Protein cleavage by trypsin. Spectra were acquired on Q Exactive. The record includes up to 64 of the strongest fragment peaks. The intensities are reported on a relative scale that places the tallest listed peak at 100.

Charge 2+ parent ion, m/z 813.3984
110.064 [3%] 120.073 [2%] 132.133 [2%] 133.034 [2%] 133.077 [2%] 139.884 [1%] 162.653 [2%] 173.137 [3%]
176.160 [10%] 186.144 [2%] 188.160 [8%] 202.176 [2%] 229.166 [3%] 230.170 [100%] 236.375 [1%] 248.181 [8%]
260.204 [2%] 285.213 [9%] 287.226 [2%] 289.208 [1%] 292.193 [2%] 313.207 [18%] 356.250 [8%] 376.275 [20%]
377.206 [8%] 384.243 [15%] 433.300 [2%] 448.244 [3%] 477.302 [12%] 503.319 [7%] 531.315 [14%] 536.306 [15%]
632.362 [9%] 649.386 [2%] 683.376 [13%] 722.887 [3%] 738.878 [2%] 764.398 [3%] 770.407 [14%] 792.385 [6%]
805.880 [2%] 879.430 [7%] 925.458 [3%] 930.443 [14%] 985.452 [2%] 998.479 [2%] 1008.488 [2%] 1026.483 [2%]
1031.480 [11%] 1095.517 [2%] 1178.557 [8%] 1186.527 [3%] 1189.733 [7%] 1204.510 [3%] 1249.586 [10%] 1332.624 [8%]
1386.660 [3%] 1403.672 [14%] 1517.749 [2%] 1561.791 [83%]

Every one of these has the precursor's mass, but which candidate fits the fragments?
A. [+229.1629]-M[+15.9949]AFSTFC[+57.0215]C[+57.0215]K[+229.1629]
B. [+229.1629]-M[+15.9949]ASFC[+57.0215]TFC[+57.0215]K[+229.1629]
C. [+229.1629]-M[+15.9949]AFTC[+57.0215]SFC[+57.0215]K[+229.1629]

C

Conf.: firm
Marked peaks:
- y(1), 376.28
- y(2), 536.31
- y(3), 683.38
- y(4), 770.41
- y(5), 930.44
- y(6), 1031.48
- y(7), 1178.56
- y(8), 1249.59
- b(1), 377.21
- b(2), 448.24
- b(2)-64, 384.24
- b(3)-64, 531.32
- b(4)-64, 632.36
- b(6)-64, 879.43
- b(8)-64, 1186.53
- tag ion, 230.17